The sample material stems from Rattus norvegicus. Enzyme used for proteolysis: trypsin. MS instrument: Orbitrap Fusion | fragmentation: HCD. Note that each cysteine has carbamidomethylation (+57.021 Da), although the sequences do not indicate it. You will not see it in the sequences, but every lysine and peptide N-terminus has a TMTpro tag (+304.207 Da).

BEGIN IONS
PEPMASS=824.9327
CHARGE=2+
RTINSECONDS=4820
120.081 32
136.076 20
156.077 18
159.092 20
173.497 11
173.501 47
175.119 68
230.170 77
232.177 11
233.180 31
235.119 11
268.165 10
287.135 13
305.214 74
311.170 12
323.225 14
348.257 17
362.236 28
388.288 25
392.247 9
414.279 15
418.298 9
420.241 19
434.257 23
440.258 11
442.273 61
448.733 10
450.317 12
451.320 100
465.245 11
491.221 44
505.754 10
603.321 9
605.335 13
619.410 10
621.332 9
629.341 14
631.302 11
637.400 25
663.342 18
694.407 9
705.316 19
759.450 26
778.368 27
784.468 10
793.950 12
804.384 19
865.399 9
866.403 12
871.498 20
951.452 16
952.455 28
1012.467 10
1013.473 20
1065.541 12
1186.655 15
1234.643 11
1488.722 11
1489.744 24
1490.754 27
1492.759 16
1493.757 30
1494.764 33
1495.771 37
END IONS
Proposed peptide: GWDDSFWK
Reliability: almost certain, 99%
Runners-up: none
Modifications: only the fixed ones | Error: -2.1 ppm | Matched intensity: 26% | Bond coverage: 6 of 7 | Protein: FGGY carbohydrate kinase domain-containing protein (Fggy, F1LSP9) | Species: Rattus norvegicus | Measured neutral mass: 1647.851 Da | Order taken from the database: W2-D3
Peaks accounted for:
451.320  y1 +K
637.400  y2 +W
784.468  y3 +F
871.498  y4 +S
362.236  b1 +G
663.342  b3 +WD
778.368  b4 +D
865.399  b5 +S
1012.467  b6 +F
120.081  immonium F
159.092  immonium W
305.214  tag ion